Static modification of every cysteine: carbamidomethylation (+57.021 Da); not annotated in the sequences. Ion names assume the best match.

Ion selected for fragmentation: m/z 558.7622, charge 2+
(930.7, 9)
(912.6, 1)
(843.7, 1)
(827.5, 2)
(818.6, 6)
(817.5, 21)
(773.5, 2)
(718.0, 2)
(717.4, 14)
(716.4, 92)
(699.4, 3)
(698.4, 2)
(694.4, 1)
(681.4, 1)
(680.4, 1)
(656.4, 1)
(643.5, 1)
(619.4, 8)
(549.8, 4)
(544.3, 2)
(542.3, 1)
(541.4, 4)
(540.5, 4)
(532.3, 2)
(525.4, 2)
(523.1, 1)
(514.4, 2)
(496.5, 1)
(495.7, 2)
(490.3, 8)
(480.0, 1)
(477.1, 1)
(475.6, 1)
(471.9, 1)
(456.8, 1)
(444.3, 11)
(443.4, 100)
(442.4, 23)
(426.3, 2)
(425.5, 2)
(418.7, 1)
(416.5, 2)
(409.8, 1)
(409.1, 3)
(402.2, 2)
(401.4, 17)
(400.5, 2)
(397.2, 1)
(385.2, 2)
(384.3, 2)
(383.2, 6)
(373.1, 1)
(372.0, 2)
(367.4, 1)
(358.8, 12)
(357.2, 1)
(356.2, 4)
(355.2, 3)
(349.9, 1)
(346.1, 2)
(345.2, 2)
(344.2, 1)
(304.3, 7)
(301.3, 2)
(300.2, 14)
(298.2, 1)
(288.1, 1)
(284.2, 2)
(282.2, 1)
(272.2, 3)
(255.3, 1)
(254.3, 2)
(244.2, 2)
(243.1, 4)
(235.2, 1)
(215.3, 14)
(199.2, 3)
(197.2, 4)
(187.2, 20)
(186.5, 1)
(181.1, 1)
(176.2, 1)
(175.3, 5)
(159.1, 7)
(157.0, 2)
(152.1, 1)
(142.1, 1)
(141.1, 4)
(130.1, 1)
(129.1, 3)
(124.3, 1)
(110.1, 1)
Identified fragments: {"y1+ +R": 175.3, "y2+ +E": 304.3, "y4+ +GE": 490.3, "y5+ +E": 619.4, "y6+ +P": 716.4, "y6++": 358.8, "y7+ +T": 817.5, "y8+ +L": 930.7, "b2+ +GE": 187.2, "b3+ +L": 300.2, "b4+ +T": 401.4, "y6-H2O+": 698.4, "y6-NH3+": 699.4, "b4-H2O+": 383.2, "a3+": 272.2, "parent-H2O++": 549.8, "b4-H2O+ M+1": 384.3, "b4+ M+1": 402.2, "y6+ M+1": 717.4, "y7+ M+1": 818.6}
Ranked matches:
  GELTPEGEER [high, 99%]
Mods: none; Molecular formula: C45H73N13O20; Error: +0.3 ppm; Explained intensity: 48%; Bond coverage: 7 of 9; Protein match: Exopolyphosphatase (DR_A0185, Q9RYW9); Location: 48-57; Precursor neutral mass: 1115.510 Da; Residues the ladder does not order: G1-E2, G7-E8

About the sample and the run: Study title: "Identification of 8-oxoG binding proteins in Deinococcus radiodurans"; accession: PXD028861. The sample derives from Deinococcus radiodurans R1 = ATCC 13939 = DSM 20539. Sample details: strain: R1 (ATCC 13939); material: whole-cell lysate; genotype: wild type; treatment: 8-oxoG-modified RNA bait; medium: TGY; time: harvested at OD600 0.8; extract: RNA affinity pull-down eluate. The proteins were cleaved with trypsin. Fragmentation | HCD. MS2 resolution: low (0.5 m/z tolerance).